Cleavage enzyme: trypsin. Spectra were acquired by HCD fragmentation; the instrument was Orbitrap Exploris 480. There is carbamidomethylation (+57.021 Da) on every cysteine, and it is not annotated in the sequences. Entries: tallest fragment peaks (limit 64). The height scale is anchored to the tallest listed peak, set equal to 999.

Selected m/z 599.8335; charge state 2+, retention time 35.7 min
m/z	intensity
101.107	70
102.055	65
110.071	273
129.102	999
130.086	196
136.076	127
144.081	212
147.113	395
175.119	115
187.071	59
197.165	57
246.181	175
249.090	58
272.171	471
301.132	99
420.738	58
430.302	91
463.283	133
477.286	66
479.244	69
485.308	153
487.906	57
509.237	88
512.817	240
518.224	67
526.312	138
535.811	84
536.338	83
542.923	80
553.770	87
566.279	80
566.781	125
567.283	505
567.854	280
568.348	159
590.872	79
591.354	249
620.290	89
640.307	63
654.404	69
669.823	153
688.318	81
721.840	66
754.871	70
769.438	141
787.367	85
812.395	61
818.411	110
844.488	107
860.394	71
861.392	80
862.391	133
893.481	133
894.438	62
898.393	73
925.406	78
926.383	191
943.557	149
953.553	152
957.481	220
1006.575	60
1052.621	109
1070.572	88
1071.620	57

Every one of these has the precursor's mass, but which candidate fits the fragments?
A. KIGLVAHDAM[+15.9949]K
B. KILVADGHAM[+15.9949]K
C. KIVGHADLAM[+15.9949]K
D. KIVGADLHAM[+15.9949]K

It's A: KIGLVAHDAM[+15.9949]K.

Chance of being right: 0.99
Marked peaks:
101.11: a1
110.07: imm. H
129.10: y1-H2O
130.09: y1-NH3
147.11: y1
479.24: y9++
688.32: y6
787.37: y7
893.48: y9-CH4SO
957.48: y9
1070.57: y10
Another precursor seems to contribute: RAQAVKDALVK (2+, m/z 599.87): y2 246.18, y4 430.30, b5 526.31, b6 654.40, b9 953.55, b10 1052.62